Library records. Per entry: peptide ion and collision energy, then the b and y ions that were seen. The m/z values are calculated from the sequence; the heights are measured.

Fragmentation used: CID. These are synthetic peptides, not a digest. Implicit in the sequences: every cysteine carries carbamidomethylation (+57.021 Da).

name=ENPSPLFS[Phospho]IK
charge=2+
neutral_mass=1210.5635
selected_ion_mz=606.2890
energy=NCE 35
244.093 Th, 230 b2
260.197 Th, 40 y2
341.146 Th, 20 b3
392.704 Th, 90 y6++
427.195 Th, 549 y3
428.178 Th, 160 b4
436.220 Th, 360 y7++
484.746 Th, 999 y8++
525.230 Th, 430 b5
541.768 Th, 100 y9++
574.264 Th, 839 y4
687.348 Th, 90 y5
784.400 Th, 799 y6
785.383 Th, 350 b7
871.432 Th, 120 y7
952.381 Th, 40 b8
968.485 Th, 959 y8
1065.465 Th, 90 b9
1082.528 Th, 30 y9

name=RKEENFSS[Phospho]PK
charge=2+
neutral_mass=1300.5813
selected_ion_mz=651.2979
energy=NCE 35
244.166 Th, 729 y2
285.203 Th, 619 b2
323.136 Th, 350 y5++
380.157 Th, 90 y6++
411.164 Th, 390 y3
414.246 Th, 539 b3
446.220 Th, 140 b7++
498.196 Th, 140 y4
509.200 Th, 230 y8++
529.719 Th, 629 b8++
543.289 Th, 999 b4
573.247 Th, 939 y9++
578.245 Th, 699 b9++
645.264 Th, 110 y5
657.331 Th, 230 b5
759.307 Th, 589 y6
804.400 Th, 969 b6
888.350 Th, 170 y7
891.432 Th, 260 b7
1017.392 Th, 220 y8
1058.430 Th, 250 b8
1145.487 Th, 80 y9

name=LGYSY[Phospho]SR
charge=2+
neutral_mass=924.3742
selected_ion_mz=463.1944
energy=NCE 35
171.113 Th, 100 b2
262.151 Th, 80 y2
334.176 Th, 140 b3
378.142 Th, 999 y5++
406.652 Th, 40 y6++
421.208 Th, 60 b4
505.181 Th, 270 y3
592.213 Th, 799 y4
664.238 Th, 20 b5
755.276 Th, 430 y5
812.297 Th, 400 y6

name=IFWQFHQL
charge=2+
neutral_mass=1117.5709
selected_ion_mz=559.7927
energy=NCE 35
260.160 Th, 20 y2
261.160 Th, 300 b2
397.219 Th, 130 y3
429.716 Th, 350 y6++
447.239 Th, 100 b3
494.245 Th, 170 b7++
503.251 Th, 130 y7++
544.288 Th, 290 y4
575.298 Th, 80 b4
672.346 Th, 210 y5
722.366 Th, 60 b5
858.426 Th, 999 y6
859.425 Th, 370 b6
987.484 Th, 20 b7
1005.494 Th, 70 y7

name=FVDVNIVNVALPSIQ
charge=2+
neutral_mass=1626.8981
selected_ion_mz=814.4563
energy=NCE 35
260.160 Th, 30 y2
444.245 Th, 999 y4
461.239 Th, 20 b4
557.329 Th, 390 y5
575.282 Th, 30 b5
628.366 Th, 340 y6
688.366 Th, 320 b6
727.435 Th, 170 y7
787.435 Th, 230 b7
841.478 Th, 280 y8
901.478 Th, 150 b8
940.546 Th, 400 y9
1000.546 Th, 410 b9
1053.630 Th, 30 y10
1071.583 Th, 290 b10
1167.673 Th, 140 y11
1184.667 Th, 949 b11
1368.752 Th, 20 b13
1480.837 Th, 10 y14
1481.836 Th, 90 b14

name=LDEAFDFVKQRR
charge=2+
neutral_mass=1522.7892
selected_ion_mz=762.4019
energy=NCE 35
358.161 Th, 10 b3
417.259 Th, 490 y6++
429.198 Th, 20 b4
474.772 Th, 30 y7++
548.307 Th, 20 y8++
576.266 Th, 10 b5
583.825 Th, 210 y9++
587.374 Th, 20 y4
648.346 Th, 999 y10++
675.346 Th, 20 b11++
686.442 Th, 10 y5
691.293 Th, 50 b6
705.860 Th, 20 y11++
833.510 Th, 150 y6
1349.685 Th, 60 b11

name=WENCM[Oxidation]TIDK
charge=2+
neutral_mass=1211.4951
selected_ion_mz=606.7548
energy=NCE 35
262.140 Th, 140 y2
316.129 Th, 240 b2
375.224 Th, 50 y3
430.172 Th, 30 b3
449.194 Th, 50 y7++
476.271 Th, 80 y4
513.715 Th, 20 y8++
590.203 Th, 110 b4
623.307 Th, 60 y5
737.238 Th, 30 b5
783.338 Th, 130 y6
838.286 Th, 10 b6
897.380 Th, 999 y7
951.370 Th, 60 b7
1026.423 Th, 120 y8
1066.397 Th, 90 b8